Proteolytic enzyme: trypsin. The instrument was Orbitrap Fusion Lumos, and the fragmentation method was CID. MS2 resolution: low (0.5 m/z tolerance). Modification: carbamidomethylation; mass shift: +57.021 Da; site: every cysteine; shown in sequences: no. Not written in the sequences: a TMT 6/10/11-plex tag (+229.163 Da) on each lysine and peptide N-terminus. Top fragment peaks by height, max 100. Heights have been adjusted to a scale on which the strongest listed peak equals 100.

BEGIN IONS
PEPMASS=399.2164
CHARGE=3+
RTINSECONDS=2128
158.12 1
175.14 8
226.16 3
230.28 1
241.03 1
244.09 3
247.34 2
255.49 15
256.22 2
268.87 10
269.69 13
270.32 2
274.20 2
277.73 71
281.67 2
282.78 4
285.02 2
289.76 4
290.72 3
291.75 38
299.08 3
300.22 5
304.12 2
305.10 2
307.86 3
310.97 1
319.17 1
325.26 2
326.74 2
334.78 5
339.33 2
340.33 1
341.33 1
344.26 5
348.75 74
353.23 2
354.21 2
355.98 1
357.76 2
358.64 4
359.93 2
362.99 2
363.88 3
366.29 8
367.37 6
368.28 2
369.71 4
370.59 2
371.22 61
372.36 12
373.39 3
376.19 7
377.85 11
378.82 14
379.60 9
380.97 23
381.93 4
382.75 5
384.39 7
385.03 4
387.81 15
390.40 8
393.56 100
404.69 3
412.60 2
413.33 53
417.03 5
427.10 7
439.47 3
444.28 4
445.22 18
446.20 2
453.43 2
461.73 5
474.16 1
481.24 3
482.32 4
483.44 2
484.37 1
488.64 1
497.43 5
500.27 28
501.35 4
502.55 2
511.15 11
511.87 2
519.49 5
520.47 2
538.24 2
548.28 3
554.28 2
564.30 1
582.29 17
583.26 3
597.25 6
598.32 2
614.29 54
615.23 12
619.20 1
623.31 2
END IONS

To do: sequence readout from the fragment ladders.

The precursor, m/z 399.2164 with charge state 3+, has neutral mass 1194.627 Da.

Starting from water plus a proton (19.018), the y series reads from the C-terminus:
y1 175.14: +156.12 = R
y2 274.20: +99.06 = V
y3 371.22: +97.02 = P
y4 500.27: +129.05 = E
y5 614.29: +114.02 = N
Spacing between the final y ion and MH+: 581.34 = an open gap

We read the b series from the N-terminus, starting from a proton (1.007):
b1 344.26: +343.25 = N with the terminal +229.16
b2 445.22: +100.96 = T
b3 582.29: +137.07 = H

The peptide that matches is NTHNEPVR, with a calculated mass of 1194.631 Da.

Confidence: 0.99
What each peak is: [(393.56, "precursor-H2O³⁺"), (348.75, "b4²⁺"), (371.22, "y3"), (614.29, "y5"), (413.33, "b5²⁺"), (291.75, "b3²⁺"), (500.27, "y4"), (445.22, "b2"), (582.29, "b3"), (615.23, "y5+i"), (372.36, "y3+i"), (511.15, "b7²⁺"), (175.14, "y1"), (376.19, "y6²⁺"), (344.26, "b1"), (501.35, "y4+i"), (583.26, "b3+i"), (274.20, "y2"), (554.28, "a3"), (446.20, "b2+i")]